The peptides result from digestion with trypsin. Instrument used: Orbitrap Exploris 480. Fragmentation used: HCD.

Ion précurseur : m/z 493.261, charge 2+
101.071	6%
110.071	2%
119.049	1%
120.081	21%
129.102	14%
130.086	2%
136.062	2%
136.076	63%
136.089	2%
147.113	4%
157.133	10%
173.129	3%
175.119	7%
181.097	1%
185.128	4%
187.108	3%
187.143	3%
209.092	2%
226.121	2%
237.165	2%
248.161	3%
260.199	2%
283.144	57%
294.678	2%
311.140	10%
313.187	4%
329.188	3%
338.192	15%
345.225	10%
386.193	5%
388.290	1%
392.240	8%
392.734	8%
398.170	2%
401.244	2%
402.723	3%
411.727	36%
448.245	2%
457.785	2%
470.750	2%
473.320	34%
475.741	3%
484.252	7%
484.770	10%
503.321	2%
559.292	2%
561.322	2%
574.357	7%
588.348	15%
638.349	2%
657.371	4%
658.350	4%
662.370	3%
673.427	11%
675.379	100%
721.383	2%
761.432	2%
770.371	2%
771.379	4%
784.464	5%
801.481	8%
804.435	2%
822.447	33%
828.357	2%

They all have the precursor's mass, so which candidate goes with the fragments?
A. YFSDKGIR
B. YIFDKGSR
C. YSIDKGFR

A = YFSDKGIR.

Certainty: 99%
Fragment ions: 120.081 = imm F; 136.076 = imm Y; 175.119 = y1; 237.165 = y4^2; 283.144 = a2; 294.678 = y5^2; 311.140 = b2; 329.188 = y6-H2O^2; 338.192 = y6^2; 345.225 = y3; 398.170 = b3; 402.723 = y7-H2O^2; 411.727 = y7^2; 473.320 = y4; 484.252 = parent-H2O^2; 588.348 = y5; 657.371 = y6-H2O; 658.350 = y6-NH3; 675.379 = y6; 804.435 = y7-H2O; 822.447 = y7